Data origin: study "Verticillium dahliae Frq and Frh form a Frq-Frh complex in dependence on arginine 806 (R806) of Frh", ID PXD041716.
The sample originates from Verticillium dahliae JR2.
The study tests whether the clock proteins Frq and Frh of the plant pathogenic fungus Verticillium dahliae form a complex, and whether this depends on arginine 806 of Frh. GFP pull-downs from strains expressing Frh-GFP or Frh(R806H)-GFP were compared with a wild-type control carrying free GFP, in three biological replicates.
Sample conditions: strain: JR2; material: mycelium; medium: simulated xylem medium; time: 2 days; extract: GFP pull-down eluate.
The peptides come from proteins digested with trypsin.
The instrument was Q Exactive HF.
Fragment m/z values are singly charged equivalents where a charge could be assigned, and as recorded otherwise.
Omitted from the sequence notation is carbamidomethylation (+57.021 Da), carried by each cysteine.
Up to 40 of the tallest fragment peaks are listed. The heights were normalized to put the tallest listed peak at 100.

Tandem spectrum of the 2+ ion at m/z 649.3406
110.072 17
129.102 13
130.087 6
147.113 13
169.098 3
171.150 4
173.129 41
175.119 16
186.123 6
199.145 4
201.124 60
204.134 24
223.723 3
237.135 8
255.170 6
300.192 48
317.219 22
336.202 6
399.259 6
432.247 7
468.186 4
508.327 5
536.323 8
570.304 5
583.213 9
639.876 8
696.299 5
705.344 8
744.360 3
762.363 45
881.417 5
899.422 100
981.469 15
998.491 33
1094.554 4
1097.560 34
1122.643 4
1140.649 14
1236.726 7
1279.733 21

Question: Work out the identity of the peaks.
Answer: 110.072 is immonium H, 129.102 is y1-H2O, 130.087 is y1-NH3, 147.113 is y1, 171.150 is int(VV-CO), 173.129 is a2, 186.123 is y2-H2O, 199.145 is int(VV), 201.124 is b2, 204.134 is y2, 237.135 is int(VH), 300.192 is b3, 317.219 is y3, 336.202 is int(VVH), 399.259 is b4, 432.247 is y4, 508.327 is a5, 536.323 is b5, 705.344 is y7, 744.360 is y8-H2O, 762.363 is y8, 881.417 is y9-H2O, 899.422 is y9, 981.469 is b10, 998.491 is y10, 1094.554 is b11, 1097.560 is y11

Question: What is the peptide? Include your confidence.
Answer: TVVVHGGTDDLGK (99%)